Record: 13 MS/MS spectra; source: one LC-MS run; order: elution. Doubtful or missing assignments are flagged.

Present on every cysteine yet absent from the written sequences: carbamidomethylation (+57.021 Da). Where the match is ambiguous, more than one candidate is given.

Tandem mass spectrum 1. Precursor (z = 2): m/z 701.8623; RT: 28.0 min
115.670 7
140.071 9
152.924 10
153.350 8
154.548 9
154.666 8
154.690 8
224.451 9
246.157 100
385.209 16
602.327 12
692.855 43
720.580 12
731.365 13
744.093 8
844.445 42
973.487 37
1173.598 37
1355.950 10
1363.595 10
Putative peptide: QTSIEIEQLN[Deamidated]AR, secure
Molecular formula: C58H99N17O23
Explained intensity: 70%
Interpreted peaks:
  246.157 y(2)
  602.327 y(5)
  731.365 y(6)
  844.445 y(7)
  973.487 y(8)
  1173.598 y(10)
  692.855 precursor-H2O²⁺

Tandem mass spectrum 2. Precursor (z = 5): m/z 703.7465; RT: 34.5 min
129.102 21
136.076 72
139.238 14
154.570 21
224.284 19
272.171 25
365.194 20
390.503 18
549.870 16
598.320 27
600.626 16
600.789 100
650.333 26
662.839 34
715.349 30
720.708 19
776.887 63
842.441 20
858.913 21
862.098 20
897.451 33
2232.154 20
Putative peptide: VHQHN[Deamidated]ILNDQVEVGNTYDIEANIGNYKYPR, uncertain / VHQHNILN[Deamidated]DQVEVGNTYDIEANIGNYKYPR, uncertain / VHQHNILNDQ[Deamidated]VEVGNTYDIEANIGNYKYPR, outside chance
Positional isomers that this scan does not fully resolve.
Protein match: Major allergen Cr-PI (D3JUE9)
Species: Periplaneta americana
Interpreted peaks under the best match:
  272.171 y(2)
  897.451 y(7)
  598.320 y(10)²⁺
  662.839 y(11)²⁺
  776.887 y(13)²⁺
  365.194 b(3)
  600.789 b(10)²⁺
  650.333 b(11)²⁺
  600.626 b(16)³⁺
  136.076 Imm-Y

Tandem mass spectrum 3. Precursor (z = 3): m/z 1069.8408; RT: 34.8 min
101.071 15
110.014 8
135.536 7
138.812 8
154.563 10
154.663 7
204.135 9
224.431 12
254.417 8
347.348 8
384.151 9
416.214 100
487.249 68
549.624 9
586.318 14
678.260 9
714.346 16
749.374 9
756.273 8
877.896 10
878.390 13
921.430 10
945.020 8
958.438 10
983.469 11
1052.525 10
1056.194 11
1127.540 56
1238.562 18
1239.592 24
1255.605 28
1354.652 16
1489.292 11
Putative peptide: AEQSGQLKNLGPN[Deamidated]DDGEVVQGSFSYVAPDGK, uncertain / AEQSGQLKN[Deamidated]LGPNDDGEVVQGSFSYVAPDGK, uncertain
Protein match: Uncharacterized protein (ANN_00970, A0ABQ8TUQ5)
Species: Periplaneta americana
Interpreted peaks under the best match:
  204.135 y(2)
  416.214 y(4)
  487.249 y(5)
  586.318 y(6)
  749.374 y(7)
  983.469 y(9)
  1127.540 y(11)
  1255.605 y(12)
  1354.652 y(13)
  714.346 b(7)
  877.896 b(17)²⁺
  1238.562 y(12)-NH3
  1052.525 b(10)-NH3
  101.071 Imm-Q
  878.390 b(17)²⁺ isotope

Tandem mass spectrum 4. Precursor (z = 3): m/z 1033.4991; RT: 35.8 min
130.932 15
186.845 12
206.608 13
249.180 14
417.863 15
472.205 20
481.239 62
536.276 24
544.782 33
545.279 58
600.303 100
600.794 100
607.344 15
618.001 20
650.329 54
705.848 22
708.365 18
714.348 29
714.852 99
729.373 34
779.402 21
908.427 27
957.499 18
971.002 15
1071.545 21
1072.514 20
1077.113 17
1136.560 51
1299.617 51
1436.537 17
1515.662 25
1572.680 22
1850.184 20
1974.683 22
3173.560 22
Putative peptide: VHQHNILN[Deamidated]DQVEVGNTYDIEANIGNYK, favoured / VHQHN[Deamidated]ILNDQVEVGNTYDIEANIGNYK, outside chance
Positional isomers that this scan does not fully resolve.
Protein match: Major allergen Cr-PI (D3JUE9)
Species: Periplaneta americana
Interpreted peaks under the best match:
  481.239 y(4)
  708.365 y(6)
  779.402 y(7)
  1136.560 y(10)
  1299.617 y(11)
  729.373 b(6)
  957.499 b(8)
  1072.514 b(9)
  600.794 b(10)²⁺
  650.329 b(11)²⁺
  714.852 b(12)²⁺
  705.848 b(12)-H2O²⁺
  472.205 internal-LN[Deamidated]DQ

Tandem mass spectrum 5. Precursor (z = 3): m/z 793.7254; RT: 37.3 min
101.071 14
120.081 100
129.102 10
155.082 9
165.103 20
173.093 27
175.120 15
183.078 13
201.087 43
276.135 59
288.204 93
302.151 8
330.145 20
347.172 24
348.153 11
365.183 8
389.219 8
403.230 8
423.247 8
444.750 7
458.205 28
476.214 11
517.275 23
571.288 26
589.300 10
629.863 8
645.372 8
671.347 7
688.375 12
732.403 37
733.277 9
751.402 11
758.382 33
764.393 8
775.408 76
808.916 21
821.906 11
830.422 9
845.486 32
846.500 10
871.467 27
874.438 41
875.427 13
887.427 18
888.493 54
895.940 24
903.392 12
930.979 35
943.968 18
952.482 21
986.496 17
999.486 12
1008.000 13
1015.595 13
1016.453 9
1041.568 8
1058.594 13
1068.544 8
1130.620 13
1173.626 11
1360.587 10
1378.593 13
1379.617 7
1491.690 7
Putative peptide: EAFQLMDQDKDGIISK[Carbamyl]NDLR, probable
Molecular formula: C100H163N29O36S
Explained intensity: 71%
Interpreted peaks:
  175.120 y(1)
  288.204 y(2)
  403.230 y(3)
  517.275 y(4)
  688.375 y(5)
  775.408 y(6)
  888.493 y(7)
  444.750 y(7)²⁺
  1058.594 y(9)
  1173.626 y(10)
  830.422 y(14)²⁺
  895.940 y(15)²⁺
  952.482 y(16)²⁺
  201.087 b(2)
  348.153 b(3)
  476.214 b(4)
  589.300 b(5)
  1378.593 b(12)
  1491.690 b(13)
  671.347 y(5)-NH3
  758.382 y(6)-NH3
  871.467 y(7)-NH3
  1041.568 y(9)-NH3
  764.393 y(13)-NH3²⁺
  821.906 y(14)-NH3²⁺
  887.427 y(15)-NH3²⁺
  943.968 y(16)-NH3²⁺
  1008.000 y(17)-NH3²⁺
  183.078 b(2)-H2O
  330.145 b(3)-H2O
  458.205 b(4)-H2O
  571.288 b(5)-H2O
  1360.587 b(12)-H2O
  173.093 a(2)
  276.135 internal-FQ
  347.172 internal-AFQ
  389.219 internal-FQL
  101.071 Imm-Q
  120.081 Imm-F

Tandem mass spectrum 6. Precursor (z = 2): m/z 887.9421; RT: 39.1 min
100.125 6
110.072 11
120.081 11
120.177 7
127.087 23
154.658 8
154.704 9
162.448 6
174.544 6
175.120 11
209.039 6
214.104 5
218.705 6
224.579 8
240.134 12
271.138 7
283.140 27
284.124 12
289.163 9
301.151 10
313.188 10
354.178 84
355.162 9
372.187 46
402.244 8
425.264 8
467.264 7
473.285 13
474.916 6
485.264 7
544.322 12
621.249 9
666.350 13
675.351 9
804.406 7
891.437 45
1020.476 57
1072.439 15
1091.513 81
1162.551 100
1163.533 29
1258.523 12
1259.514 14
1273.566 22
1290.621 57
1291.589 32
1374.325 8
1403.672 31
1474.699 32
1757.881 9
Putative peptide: EK[Carbamyl]ALQAAESEMAALNR, probable
Molecular formula: C72H123N23O27S
Explained intensity: 70%
Interpreted peaks:
  175.120 y(1)
  289.163 y(2)
  402.244 y(3)
  473.285 y(4)
  544.322 y(5)
  675.351 y(6)
  804.406 y(7)
  891.437 y(8)
  1020.476 y(9)
  1091.513 y(10)
  1162.551 y(11)
  1290.621 y(12)
  1403.672 y(13)
  301.151 b(2)
  372.187 b(3)
  485.264 b(4)
  1273.566 y(12)-NH3
  283.140 b(2)-H2O
  284.124 b(2)-NH3
  354.178 b(3)-H2O
  355.162 b(3)-NH3
  467.264 b(4)-H2O
  666.350 b(6)-H2O
  271.138 internal-QAA
  313.188 internal-ALQ

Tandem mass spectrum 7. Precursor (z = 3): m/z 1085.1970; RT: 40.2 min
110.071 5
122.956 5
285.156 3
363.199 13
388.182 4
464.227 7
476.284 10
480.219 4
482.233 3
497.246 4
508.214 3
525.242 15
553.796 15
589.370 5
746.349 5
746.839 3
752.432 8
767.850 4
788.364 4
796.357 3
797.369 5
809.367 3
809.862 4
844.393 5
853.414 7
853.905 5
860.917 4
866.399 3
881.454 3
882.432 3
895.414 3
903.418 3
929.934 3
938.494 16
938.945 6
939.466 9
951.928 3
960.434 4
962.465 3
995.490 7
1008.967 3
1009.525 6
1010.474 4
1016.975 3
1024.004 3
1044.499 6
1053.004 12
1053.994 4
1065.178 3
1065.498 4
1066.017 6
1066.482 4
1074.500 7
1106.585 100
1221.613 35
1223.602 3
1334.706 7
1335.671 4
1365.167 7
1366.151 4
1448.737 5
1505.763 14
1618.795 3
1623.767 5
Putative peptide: TDK[Carbamyl]HPPKDWGDVDTLGNLDPAGEYIISTR, favoured / [Carbamyl]-TDKHPPKDWGDVDTLGNLDPAGEYIISTR, outside chance
Positional isomers that this scan does not fully resolve.
Interpreted peaks under the best match:
  363.199 y(3)
  476.284 y(4)
  589.370 y(5)
  752.432 y(6)
  938.494 y(8)
  1009.525 y(9)
  1106.585 y(10)
  553.796 y(10)²⁺
  1221.613 y(11)
  1334.706 y(12)
  1448.737 y(13)
  1505.763 y(14)
  1365.167 y(25)²⁺
  388.182 b(3)
  525.242 b(4)
  962.465 b(8)
  767.850 b(13)²⁺
  903.418 b(16)²⁺
  1074.500 b(19)²⁺
  508.214 b(4)-NH3
  809.367 b(14)-H2O²⁺
  809.862 b(14)-NH3²⁺
  866.399 b(15)-NH3²⁺
  951.928 b(17)-NH3²⁺
  1065.498 b(19)-H2O²⁺
  497.246 a(4)
  285.156 internal-LGN
  110.071 Imm-H

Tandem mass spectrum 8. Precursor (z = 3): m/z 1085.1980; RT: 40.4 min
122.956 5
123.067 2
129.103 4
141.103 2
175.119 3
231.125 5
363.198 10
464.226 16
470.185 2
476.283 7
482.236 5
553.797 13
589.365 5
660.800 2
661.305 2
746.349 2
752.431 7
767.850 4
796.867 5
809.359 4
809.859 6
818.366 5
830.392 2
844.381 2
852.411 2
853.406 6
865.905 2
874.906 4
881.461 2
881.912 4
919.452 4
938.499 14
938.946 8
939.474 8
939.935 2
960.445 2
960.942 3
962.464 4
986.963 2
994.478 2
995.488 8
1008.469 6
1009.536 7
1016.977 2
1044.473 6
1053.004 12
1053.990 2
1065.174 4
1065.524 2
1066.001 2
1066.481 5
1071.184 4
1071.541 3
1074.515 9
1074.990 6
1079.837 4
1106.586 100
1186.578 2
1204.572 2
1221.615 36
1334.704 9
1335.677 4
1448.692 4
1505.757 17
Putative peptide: TDKHPPK[Carbamyl]DWGDVDTLGNLDPAGEYIISTR, probable
Molecular formula: C142H217N39O49
Explained intensity: 70%
Interpreted peaks:
  175.119 y(1)
  363.198 y(3)
  476.283 y(4)
  589.365 y(5)
  752.431 y(6)
  881.461 y(7)
  938.499 y(8)
  1009.536 y(9)
  1106.586 y(10)
  553.797 y(10)²⁺
  1221.615 y(11)
  1334.704 y(12)
  1505.757 y(14)
  482.236 b(4)
  962.464 b(8)
  660.800 b(11)²⁺
  767.850 b(13)²⁺
  818.366 b(14)²⁺
  874.906 b(15)²⁺
  960.445 b(17)²⁺
  1016.977 b(18)²⁺
  1074.515 b(19)²⁺
  1204.572 y(11)-NH3
  464.226 b(4)-H2O
  809.359 b(14)-H2O²⁺
  809.859 b(14)-NH3²⁺
  865.905 b(15)-H2O²⁺
  1008.469 b(18)-NH3²⁺
  1066.001 b(19)-NH3²⁺
  661.305 b(11)²⁺ isotope
  960.942 b(17)²⁺ isotope

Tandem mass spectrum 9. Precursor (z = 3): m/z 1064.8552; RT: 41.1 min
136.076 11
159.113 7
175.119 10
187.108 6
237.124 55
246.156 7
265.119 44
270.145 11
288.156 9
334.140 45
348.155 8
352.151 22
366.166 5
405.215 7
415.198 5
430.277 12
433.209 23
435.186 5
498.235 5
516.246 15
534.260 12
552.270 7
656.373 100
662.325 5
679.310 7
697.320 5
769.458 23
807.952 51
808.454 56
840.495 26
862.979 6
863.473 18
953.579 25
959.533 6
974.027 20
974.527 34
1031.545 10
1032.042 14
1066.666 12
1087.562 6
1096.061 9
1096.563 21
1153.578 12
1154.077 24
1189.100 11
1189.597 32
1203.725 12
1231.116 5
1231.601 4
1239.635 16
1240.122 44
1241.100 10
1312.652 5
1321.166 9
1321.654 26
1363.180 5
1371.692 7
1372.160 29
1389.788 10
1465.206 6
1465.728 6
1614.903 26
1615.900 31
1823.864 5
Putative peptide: TYSVTYTADEN[Deamidated]GFQPQGEHLLAIPEAIAR, secure
Molecular formula: C142H214N36O48
Explained intensity: 77%
Protein match: Uncharacterized protein (ANN_00970, A0ABQ8TUQ5)
Species: Periplaneta americana
Interpreted peaks:
  175.119 y(1)
  246.156 y(2)
  430.277 y(4)
  656.373 y(6)
  769.458 y(7)
  840.495 y(8)
  953.579 y(9)
  1066.666 y(10)
  1203.725 y(11)
  1389.788 y(13)
  1614.903 y(15)
  807.952 y(15)²⁺
  974.027 y(18)²⁺
  1031.545 y(19)²⁺
  1096.061 y(20)²⁺
  1153.578 y(21)²⁺
  1189.100 y(22)²⁺
  265.119 b(2)
  352.151 b(3)
  552.270 b(5)
  862.979 y(16)-H2O²⁺
  863.473 y(16)-NH3²⁺
  1231.116 y(23)-NH3²⁺
  334.140 b(3)-H2O
  433.209 b(4)-H2O
  534.260 b(5)-H2O
  697.320 b(6)-H2O
  1465.206 b(27)-H2O²⁺
  237.124 a(2)
  159.113 internal-SV-CO
  187.108 internal-SV
  270.145 internal-SVT-H2O
  288.156 internal-SVT
  348.155 internal-TYT-H2O
  366.166 internal-TYT
  662.325 internal-PQGEHL
  136.076 Imm-Y
  808.454 y(15)²⁺ isotope
  974.527 y(18)²⁺ isotope
  1032.042 y(19)²⁺ isotope
  1096.563 y(20)²⁺ isotope
  1154.077 y(21)²⁺ isotope
  1615.900 y(15) isotope

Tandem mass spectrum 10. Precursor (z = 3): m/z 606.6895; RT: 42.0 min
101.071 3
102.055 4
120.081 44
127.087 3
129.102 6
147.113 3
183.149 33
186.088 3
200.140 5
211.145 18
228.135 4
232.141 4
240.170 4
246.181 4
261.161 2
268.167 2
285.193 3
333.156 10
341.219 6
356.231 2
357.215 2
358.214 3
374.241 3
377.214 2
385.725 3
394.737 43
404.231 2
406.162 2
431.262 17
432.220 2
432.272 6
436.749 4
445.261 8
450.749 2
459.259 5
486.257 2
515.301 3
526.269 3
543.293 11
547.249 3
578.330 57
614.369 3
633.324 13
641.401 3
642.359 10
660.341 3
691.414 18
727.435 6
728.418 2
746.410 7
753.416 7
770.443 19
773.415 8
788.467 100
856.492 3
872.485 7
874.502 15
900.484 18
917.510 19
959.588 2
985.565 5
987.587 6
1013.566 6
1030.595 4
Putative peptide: K[Carbamyl]LKVEEFLPIFGQVK, favoured
Interpreted peaks:
  147.113 y(1)
  246.181 y(2)
  374.241 y(3)
  431.262 y(4)
  578.330 y(5)
  691.414 y(6)
  788.467 y(7)
  394.737 y(7)²⁺
  285.193 b(2)
  641.401 b(5)
  770.443 b(6)
  385.725 b(6)²⁺
  917.510 b(7)
  459.259 b(7)²⁺
  1030.595 b(8)
  129.102 y(1)-H2O
  356.231 y(3)-H2O
  357.215 y(3)-NH3
  268.167 b(2)-NH3
  753.416 b(6)-NH3
  377.214 b(6)-NH3²⁺
  900.484 b(7)-NH3
  450.749 b(7)-NH3²⁺
  1013.566 b(8)-NH3
  183.149 internal-LP-CO
  186.088 internal-GQ
  200.140 internal-QV-CO
  211.145 internal-LP
  228.135 internal-QV
  261.161 internal-FL
  333.156 internal-FGQ
  358.214 internal-FLP
  406.162 internal-EEF
  486.257 internal-KVEE
  543.293 internal-PIFGQ
  642.359 internal-PIFGQV
  101.071 Imm-Q
  102.055 Imm-E
  120.081 Imm-F

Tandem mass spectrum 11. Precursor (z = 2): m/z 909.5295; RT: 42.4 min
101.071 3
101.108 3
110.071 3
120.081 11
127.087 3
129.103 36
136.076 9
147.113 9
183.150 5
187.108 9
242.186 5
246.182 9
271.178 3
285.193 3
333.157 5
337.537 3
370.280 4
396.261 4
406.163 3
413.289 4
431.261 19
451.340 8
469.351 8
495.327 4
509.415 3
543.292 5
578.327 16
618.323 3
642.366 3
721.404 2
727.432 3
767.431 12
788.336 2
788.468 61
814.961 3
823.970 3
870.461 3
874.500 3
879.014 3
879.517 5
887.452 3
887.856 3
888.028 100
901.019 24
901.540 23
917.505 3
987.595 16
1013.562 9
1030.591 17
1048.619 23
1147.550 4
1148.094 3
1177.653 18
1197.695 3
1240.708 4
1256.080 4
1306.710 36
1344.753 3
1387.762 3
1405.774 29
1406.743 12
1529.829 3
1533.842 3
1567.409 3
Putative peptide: K[Carbamyl]LKVEEFLPIFGQVK, probable / KLK[Carbamyl]VEEFLPIFGQVK, outside chance
Positional isomers that this scan does not fully resolve.
Molecular formula: C87H140N20O22
Explained intensity: 63%
Protein match: Myosin light chain alkali (G8XWV3)
Species: Periplaneta americana
Interpreted peaks under the best match:
  147.113 y(1)
  246.182 y(2)
  431.261 y(4)
  578.327 y(5)
  788.468 y(7)
  901.540 y(8)
  1048.619 y(9)
  1177.653 y(10)
  1306.710 y(11)
  1405.774 y(12)
  1533.842 y(13)
  767.431 y(13)²⁺
  823.970 y(14)²⁺
  285.193 b(2)
  413.289 b(3)
  917.505 b(7)
  1030.591 b(8)
  1240.708 b(10)
  129.103 y(1)-H2O
  1387.762 y(12)-H2O
  814.961 y(14)-H2O²⁺
  396.261 b(3)-NH3
  495.327 b(4)-NH3
  1013.562 b(8)-NH3
  901.019 precursor-NH3²⁺
  242.186 internal-LK
  333.157 internal-FGQ
  406.163 internal-EEF
  543.292 internal-PIFGQ
  101.071 Imm-Q
  101.108 Imm-K
  120.081 Imm-F

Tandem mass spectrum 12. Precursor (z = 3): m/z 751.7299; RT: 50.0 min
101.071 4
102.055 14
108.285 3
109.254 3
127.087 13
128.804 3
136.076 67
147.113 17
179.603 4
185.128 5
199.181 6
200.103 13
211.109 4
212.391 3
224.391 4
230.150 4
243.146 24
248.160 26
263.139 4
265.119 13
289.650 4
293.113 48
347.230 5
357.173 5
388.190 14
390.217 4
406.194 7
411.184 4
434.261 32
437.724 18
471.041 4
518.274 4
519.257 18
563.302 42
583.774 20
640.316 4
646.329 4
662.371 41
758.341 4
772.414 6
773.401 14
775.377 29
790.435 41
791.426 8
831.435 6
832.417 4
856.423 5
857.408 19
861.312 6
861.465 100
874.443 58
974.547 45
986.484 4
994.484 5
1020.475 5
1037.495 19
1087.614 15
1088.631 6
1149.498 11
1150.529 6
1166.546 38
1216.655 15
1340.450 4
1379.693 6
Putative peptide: [Carbamyl]-AKFQQEVYELLAQVESVTK, favoured / AK[Carbamyl]FQQEVYELLAQVESVTK, outside chance
Positional isomers that this scan does not fully resolve.
Interpreted peaks under the best match:
  147.113 y(1)
  248.160 y(2)
  347.230 y(3)
  434.261 y(4)
  563.302 y(5)
  662.371 y(6)
  790.435 y(7)
  861.465 y(8)
  974.547 y(9)
  243.146 b(2)
  390.217 b(3)
  518.274 b(4)
  646.329 b(5)
  775.377 b(6)
  388.190 b(6)²⁺
  874.443 b(7)
  437.724 b(7)²⁺
  1037.495 b(8)
  519.257 b(8)²⁺
  1166.546 b(9)
  583.774 b(9)²⁺
  640.316 b(10)²⁺
  230.150 y(2)-H2O
  772.414 y(7)-H2O
  773.401 y(7)-NH3
  758.341 b(6)-NH3
  856.423 b(7)-H2O
  857.408 b(7)-NH3
  1020.475 b(8)-NH3
  185.128 internal-LA
  200.103 internal-AQ
  263.139 internal-VY
  265.119 internal-YE-CO
  293.113 internal-YE
  406.194 internal-YEL
  101.071 Imm-Q
  102.055 Imm-E
  136.076 Imm-Y

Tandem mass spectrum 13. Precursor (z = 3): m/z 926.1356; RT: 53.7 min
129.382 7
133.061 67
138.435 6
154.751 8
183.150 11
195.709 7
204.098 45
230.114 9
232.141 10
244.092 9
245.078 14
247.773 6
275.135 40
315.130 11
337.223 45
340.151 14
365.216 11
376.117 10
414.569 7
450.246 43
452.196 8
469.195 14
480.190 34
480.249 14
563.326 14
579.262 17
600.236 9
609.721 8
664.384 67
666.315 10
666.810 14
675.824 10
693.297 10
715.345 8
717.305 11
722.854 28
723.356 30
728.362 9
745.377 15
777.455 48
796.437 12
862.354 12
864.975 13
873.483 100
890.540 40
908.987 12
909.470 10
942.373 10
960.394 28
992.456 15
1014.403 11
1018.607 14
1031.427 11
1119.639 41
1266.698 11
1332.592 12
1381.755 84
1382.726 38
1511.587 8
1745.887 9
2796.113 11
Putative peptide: ELDEMVNEAPGPIN[Deamidated]FTQLLTLFAGR, secure
Molecular formula: C124H194N30O40S
Explained intensity: 53%
Interpreted peaks:
  232.141 y(2)
  450.246 y(4)
  563.326 y(5)
  664.384 y(6)
  777.455 y(7)
  890.540 y(8)
  1018.607 y(9)
  1119.639 y(10)
  1266.698 y(11)
  1381.755 y(12)
  796.437 y(14)²⁺
  873.483 y(16)²⁺
  908.987 y(17)²⁺
  717.305 b(6)
  960.394 b(8)
  1031.427 b(9)
  864.975 y(16)-NH3²⁺
  340.151 b(3)-H2O
  469.195 b(4)-H2O
  600.236 b(5)-H2O
  942.373 b(8)-H2O
  1014.403 b(9)-NH3
  230.114 internal-TQ
  244.092 internal-NE
  315.130 internal-NEA
  365.216 internal-PGPI
  376.117 internal-DEM

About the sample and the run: Biological source: Periplaneta americana. Recorded for this sample: material: brain tissue; treatment: commercial pesticide (Laxman Rekha). Digestion was done with trypsin. Fragmentation: HCD; instrument: Q Exactive.